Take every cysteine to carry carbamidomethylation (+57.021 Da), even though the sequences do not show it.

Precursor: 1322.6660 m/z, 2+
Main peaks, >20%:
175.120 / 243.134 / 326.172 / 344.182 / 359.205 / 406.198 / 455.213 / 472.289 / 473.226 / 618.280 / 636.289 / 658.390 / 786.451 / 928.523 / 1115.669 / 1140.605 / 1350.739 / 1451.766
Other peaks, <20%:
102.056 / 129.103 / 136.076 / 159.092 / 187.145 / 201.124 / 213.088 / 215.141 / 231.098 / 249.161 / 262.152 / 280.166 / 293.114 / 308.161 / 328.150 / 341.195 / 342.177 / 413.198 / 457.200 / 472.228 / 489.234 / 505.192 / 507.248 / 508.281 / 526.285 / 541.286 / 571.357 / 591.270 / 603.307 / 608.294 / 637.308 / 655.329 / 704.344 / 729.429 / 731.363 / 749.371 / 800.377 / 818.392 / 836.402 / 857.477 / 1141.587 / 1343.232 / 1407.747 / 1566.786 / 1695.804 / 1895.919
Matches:
  ETLEYISLEDTPLPDAAGASVLPSR	confident
Mods: none | Theoretical neutral mass: 2643.3279 Da | Intensity explained: 74% | Backbone bonds with an ion: 18 of 24 | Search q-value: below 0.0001 | From protein: Mitochondrial import inner membrane translocase subunit tim23 (tim23, U9W395) | Protein's organism: Neurospora crassa | Observed mass: 2643.317 Da
Assignments: 102.056 is a1, 136.076 is imm(Y), 175.120 is y1, 187.145 is int(TL-CO), 201.124 is int(IS), 213.088 is b2-H2O, 215.141 is int(TL), 231.098 is b2, 243.134 is int(LE), 262.152 is y2, 293.114 is int(EY), 326.172 is b3-H2O, 341.195 is y3-H2O, 342.177 is y3-NH3, 344.182 is b3, 359.205 is y3, 406.198 is int(LEY), 455.213 is b4-H2O, 472.289 is y4, 473.226 is b4, 507.248 is int(TLEY), 571.357 is y5, 608.294 is a5, 618.280 is b5-H2O, 636.289 is b5, 658.390 is y6, 729.429 is y7, 731.363 is b6-H2O, 749.371 is b6, 786.451 is y8, 818.392 is b7-H2O, 836.402 is b7, 857.477 is y9, 928.523 is y10, 1140.605 is y12, 1350.739 is y14

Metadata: The biological material was derived from Neurospora crassa. Conditions of this sample: strain: FGSC 2489; genotype: wild type; medium: Vogel's salts, pre-grown on 2% sucrose; treatment: D-xylose; dose: 2 mM; time: 2 minute. Proteolysis was carried out with trypsin. Instrument of acquisition: Q Exactive.